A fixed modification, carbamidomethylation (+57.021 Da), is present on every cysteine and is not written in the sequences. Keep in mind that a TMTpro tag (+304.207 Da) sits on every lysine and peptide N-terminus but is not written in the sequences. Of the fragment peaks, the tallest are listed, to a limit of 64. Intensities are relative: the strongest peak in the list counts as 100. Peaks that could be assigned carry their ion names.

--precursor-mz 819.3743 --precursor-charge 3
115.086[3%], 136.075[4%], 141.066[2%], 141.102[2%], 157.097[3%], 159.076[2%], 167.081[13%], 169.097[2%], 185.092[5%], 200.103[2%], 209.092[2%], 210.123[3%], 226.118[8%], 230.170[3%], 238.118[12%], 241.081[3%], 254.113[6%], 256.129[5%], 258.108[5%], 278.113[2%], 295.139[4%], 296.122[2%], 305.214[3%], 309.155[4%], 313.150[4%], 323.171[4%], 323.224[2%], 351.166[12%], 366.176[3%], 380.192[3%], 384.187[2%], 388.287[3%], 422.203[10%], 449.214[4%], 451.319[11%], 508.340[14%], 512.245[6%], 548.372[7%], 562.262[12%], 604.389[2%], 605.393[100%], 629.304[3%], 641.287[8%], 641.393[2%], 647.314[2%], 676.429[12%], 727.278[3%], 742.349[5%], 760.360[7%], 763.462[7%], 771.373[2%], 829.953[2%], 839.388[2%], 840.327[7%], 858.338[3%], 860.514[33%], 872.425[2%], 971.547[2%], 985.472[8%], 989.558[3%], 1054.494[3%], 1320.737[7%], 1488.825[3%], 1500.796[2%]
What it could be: unidentified

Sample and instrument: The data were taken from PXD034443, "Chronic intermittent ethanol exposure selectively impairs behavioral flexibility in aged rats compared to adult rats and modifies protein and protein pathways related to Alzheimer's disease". The sample was taken from Rattus norvegicus. Sample conditions: material: hippocampus; time: aged (70 weeks old at start); extract: phosphopeptide enrichment; tmt mix: ethanol gavage and water gavage rats; fraction: 11. The peptides come from proteins digested with trypsin. Run on Q Exactive HF.